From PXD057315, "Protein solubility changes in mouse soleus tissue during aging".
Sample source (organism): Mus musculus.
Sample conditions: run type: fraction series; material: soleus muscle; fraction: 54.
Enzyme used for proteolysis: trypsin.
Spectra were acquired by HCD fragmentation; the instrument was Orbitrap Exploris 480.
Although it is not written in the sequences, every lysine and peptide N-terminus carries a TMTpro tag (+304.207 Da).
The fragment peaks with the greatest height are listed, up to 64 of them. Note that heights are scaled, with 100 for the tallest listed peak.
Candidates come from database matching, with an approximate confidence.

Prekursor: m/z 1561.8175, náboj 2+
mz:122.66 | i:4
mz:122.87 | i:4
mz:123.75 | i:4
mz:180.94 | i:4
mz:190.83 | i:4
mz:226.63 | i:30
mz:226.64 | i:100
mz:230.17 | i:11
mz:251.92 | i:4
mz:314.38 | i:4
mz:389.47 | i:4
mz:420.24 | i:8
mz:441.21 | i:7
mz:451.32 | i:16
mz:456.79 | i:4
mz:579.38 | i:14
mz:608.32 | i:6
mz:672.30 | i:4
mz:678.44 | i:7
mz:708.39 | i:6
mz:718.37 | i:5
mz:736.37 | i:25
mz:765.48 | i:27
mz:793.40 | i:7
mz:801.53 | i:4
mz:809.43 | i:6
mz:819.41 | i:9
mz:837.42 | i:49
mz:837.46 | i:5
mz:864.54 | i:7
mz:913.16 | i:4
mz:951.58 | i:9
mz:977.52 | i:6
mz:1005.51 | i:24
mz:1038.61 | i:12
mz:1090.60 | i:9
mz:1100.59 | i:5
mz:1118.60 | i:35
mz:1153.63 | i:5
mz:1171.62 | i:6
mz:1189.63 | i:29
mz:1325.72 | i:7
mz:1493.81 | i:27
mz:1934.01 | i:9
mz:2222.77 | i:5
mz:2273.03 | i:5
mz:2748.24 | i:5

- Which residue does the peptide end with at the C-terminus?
  Lysine, written K.

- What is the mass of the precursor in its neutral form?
  3121.620 Da, from (m/z − 1.00728) × 2.

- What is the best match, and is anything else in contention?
  * DSTQTPAIAPQSQPAATDSSVSVQK - firm

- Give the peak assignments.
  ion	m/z
y1	451.32
y2	579.38
y3	678.44
y4	765.48
y5	864.54
y6	951.58
y7	1038.61
y8	1153.63
y10	1325.72
y12	1493.81
y16	1934.01
b1	420.24
b3	608.32
b4	736.37
b5	837.42
b7	1005.51
b8	1118.60
b9	1189.63
b4-H2O	718.37
b5-H2O	819.41
b8-H2O	1100.59
b9-H2O	1171.62
a4	708.39
a5	809.43
a7	977.52
a8	1090.60
int(PQSQ)	441.21

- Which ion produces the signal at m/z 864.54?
  The identity of the m/z 864.54 peak is y5: the last 5 residues (VSVQK), charge 1+.

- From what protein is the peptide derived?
  Carnitine O-palmitoyltransferase 2, mitochondrial (Cpt2, P52825), residues 390 to 414.

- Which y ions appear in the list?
  y1, y2, y3, y4, y5, y6, y7, y8, y10, y12 and y16.